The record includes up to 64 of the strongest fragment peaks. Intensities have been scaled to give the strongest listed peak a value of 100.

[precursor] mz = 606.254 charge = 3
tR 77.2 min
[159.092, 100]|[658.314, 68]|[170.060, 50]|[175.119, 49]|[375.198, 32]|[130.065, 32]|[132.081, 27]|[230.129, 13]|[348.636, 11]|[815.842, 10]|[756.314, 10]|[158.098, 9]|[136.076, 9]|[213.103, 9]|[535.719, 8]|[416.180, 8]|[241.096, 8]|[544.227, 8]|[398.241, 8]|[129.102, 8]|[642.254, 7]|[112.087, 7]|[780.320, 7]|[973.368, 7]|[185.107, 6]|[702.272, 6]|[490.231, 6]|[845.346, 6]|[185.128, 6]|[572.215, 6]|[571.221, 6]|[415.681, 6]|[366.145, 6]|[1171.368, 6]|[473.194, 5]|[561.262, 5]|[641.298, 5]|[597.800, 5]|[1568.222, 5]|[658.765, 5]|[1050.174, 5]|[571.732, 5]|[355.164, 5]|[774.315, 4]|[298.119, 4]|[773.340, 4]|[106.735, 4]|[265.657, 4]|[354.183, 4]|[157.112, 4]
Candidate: WAGVSGYVEGDPADAER, carrying a calcium ion in place of two protons (+37.947 Da) at an undetermined site
Probability: 90%
What each peak is:
  159.092 imm. W
  658.314 y6
  175.119 y1
  375.198 y3
  230.129 a2
  815.842 y16^2+
  756.314 y7-NH3
  136.076 imm. Y
  544.227 y16^3+
  112.087 imm. R-NH3
  780.320 y15^2+
  702.272 y13^2+
  490.231 y4
  415.681 y8^2+
  473.194 y4-NH3
  561.262 y5
  641.298 y6-NH3
  658.765 y12^2+
  355.164 internal PADA
  773.340 y7

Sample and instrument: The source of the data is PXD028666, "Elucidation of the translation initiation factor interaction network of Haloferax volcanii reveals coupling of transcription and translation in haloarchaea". The material is from Haloferax volcanii. Nickel-chelating Sepharose affinity eluates dialyzed, trypsin digested, C18 desalted; nanoLC on 50 cm C18 column, Orbitrap Velos Pro, data-dependent CID or HCD MS/MS; Proteome Discoverer SEQUEST search. Sample conditions: material: cytoplasmic extract, nickel affinity eluate; extract: His6-tag co-affinity isolation, tryptic digest. Proteins were cut into peptides with trypsin. Instrument and fragmentation method: LTQ Orbitrap Velos, HCD.